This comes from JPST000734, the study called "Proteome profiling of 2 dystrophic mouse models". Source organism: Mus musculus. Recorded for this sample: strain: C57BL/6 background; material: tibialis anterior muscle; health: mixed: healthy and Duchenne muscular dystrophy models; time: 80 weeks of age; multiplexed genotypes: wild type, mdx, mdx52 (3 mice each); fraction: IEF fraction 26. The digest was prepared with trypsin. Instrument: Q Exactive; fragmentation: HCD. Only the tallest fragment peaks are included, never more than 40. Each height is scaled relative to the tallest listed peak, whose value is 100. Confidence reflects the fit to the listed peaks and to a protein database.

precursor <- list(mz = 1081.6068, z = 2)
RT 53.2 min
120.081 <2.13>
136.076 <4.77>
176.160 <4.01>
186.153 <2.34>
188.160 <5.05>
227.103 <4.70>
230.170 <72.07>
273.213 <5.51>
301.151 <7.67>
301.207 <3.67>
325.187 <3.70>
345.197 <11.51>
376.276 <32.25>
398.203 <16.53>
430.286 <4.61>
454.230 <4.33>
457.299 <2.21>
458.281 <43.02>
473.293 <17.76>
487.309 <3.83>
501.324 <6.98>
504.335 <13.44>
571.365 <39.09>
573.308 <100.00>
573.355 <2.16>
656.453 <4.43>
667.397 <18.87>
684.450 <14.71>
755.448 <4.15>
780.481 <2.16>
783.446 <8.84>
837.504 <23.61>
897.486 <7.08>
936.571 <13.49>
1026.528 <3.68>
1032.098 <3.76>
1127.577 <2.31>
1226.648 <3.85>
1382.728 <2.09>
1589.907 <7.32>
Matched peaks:
- 136.076: Y immonium
- 230.170: whole tag
- 325.187: int. PLN
- 376.276: y1
- 487.309: y2-NH3
- 504.335: y2
- 667.397: y3
- 780.481: y4
- 837.504: y5
- 936.571: y6
- 1026.528: b7
- 1127.577: b8
- 1226.648: b9
- 1382.728: b11
Best match: NK[+229.1629]DPLNDTVVGLYQK[+229.1629] (prob. 0.90)
Mods: a TMT 6/10/11-plex tag on K2 and a TMT 6/10/11-plex tag on K15
Molecular formula: C91[13C]8H162N22[15N]2O29
Theoretical neutral mass: 2161.2149 Da
Precursor mass error: -7.3 ppm
Backbone bonds with an ion: 8 of 14
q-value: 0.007
Organism: Mus musculus
Measured neutral mass: 2161.199 Da